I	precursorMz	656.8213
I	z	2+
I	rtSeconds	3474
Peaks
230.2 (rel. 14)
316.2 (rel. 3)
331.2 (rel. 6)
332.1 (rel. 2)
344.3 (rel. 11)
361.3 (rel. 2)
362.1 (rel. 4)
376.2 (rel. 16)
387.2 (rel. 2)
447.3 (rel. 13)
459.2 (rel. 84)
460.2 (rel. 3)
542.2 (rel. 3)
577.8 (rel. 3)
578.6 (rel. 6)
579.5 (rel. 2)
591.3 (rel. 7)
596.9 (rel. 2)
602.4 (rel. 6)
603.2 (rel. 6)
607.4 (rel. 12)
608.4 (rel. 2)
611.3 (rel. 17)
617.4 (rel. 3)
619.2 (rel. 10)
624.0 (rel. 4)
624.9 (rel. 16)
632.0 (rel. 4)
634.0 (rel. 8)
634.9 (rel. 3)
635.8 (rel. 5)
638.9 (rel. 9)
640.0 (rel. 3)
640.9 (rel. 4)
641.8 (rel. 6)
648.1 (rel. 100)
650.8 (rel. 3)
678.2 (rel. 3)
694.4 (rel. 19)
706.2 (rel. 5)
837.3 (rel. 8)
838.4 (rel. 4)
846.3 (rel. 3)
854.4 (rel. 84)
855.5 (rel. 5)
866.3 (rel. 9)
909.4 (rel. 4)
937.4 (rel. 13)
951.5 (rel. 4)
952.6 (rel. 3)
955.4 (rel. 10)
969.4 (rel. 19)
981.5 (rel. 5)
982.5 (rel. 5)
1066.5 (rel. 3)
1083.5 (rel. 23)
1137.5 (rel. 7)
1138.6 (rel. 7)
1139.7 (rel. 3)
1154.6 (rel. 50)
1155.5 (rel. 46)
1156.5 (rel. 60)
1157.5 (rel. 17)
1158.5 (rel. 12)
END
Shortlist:
1. [+229.1629]-NDC[+57.0215]SC[+57.0215]AK[+229.1629]: 0.99
Modified residues: a TMT 6/10/11-plex tag on the N-terminus, carbamidomethylation on C3, carbamidomethylation on C5 and a TMT 6/10/11-plex tag on K7 | Precursor error: -2.8 ppm | Share of listed intensity explained: 51% | Cleavages seen: 6 of 6 | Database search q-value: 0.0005 | From protein: Caspase-7 (Casp7, A6JI19) | Observed mass: 1311.628 Da | Peptide ends: one end was not made by the enzyme | Residues the ladder does not order: none
Assigned peaks: 376.2 -> y1, 447.3 -> y2, 607.4 -> y3, 694.4 -> y4, 854.4 -> y5, 969.4 -> y6, 344.3 -> b1, 459.2 -> b2, 619.2 -> b3, 706.2 -> b4, 866.3 -> b5, 937.4 -> b6, 837.3 -> y5-NH3, 316.2 -> a1, 591.3 -> a3, 678.2 -> a4, 909.4 -> a6, 648.1 -> precursor-H2O(2+), 460.2 -> b2 M+1, 608.4 -> y3 M+1, 855.5 -> y5 M+1

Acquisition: organism=Rattus norvegicus. Recorded for this sample: strain: Han Wistar (RjHan:WI); time: 12 weeks on diet; diet: CDAA and CSAA animals mixed in one TMT plex. Peptides were produced with trypsin as the protease. Fragmentation: CID; instrument: Orbitrap Fusion Lumos. Fragments were measured at unit resolution, so match them within 0.5 m/z.